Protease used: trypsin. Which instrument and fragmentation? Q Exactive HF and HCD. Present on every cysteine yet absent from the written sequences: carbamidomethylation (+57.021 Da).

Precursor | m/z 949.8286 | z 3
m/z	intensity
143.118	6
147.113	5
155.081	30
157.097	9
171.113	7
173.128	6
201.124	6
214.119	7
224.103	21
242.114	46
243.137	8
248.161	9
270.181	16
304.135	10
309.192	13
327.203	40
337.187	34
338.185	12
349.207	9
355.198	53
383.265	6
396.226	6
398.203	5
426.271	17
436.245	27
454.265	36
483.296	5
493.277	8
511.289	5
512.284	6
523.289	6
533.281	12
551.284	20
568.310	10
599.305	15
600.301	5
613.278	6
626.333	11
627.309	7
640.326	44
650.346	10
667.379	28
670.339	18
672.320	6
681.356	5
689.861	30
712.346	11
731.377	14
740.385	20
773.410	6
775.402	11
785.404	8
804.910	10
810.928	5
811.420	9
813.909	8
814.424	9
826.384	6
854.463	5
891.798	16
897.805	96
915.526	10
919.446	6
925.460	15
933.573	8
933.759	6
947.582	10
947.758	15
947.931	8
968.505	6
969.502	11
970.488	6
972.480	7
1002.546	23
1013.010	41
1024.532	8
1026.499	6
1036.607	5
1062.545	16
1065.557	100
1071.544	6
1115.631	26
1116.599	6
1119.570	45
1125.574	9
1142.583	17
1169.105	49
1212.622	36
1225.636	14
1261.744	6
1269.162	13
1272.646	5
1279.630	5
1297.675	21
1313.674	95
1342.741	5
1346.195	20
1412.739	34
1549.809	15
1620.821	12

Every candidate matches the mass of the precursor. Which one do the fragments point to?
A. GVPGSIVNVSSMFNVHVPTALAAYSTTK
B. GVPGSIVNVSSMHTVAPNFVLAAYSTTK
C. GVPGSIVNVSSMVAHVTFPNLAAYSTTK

(C)

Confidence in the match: secure
Identified fragments: y_1 = 147.113 | y_2 = 248.161 | y_3 = 349.207 | y_4 = 436.245 | y_5 = 599.305 | y_6 = 670.339 | y_8 = 854.463 | y_9 = 968.505 | y_10 = 1065.557 | y_10 2+ = 533.281 | y_11 = 1212.622 | y_12 = 1313.674 | y_13 = 1412.739 | y_14 = 1549.809 | y_14 2+ = 775.402 | y_15 = 1620.821 | y_15 2+ = 810.928 | y_18 2+ = 969.502 | y_19 2+ = 1013.010 | y_20 2+ = 1062.545 | y_21 2+ = 1119.570 | y_22 2+ = 1169.105 | y_23 2+ = 1225.636 | y_24 2+ = 1269.162 | y_25 2+ = 1297.675 | y_26 2+ = 1346.195 | y_26 3+ = 897.805 | b_2 = 157.097 | b_5 = 398.203 | b_6 = 511.289 | b_6-H2O = 493.277 | a_6 = 483.296 | VA-CO internal = 143.118 | PG internal = 155.081 | VA internal = 171.113 | SI-CO internal = 173.128 | SI internal = 201.124 | VN internal = 214.119 | PGS-H2O internal = 224.103 | PGS internal = 242.114 | IVN internal = 327.203 | HVT internal = 338.185 | PGSI internal = 355.198 | PNLA internal = 396.226 | IVNV internal = 426.271 | PGSIV internal = 454.265 | PGSIVN internal = 568.310
Likely interfering peptide: LELSDNIISGGLEVLAEK, 2+, precursor 950.52. Ions: b_6 = 672.320 | b_7 = 785.404 | y_10 = 1002.546 | y_11 = 1115.631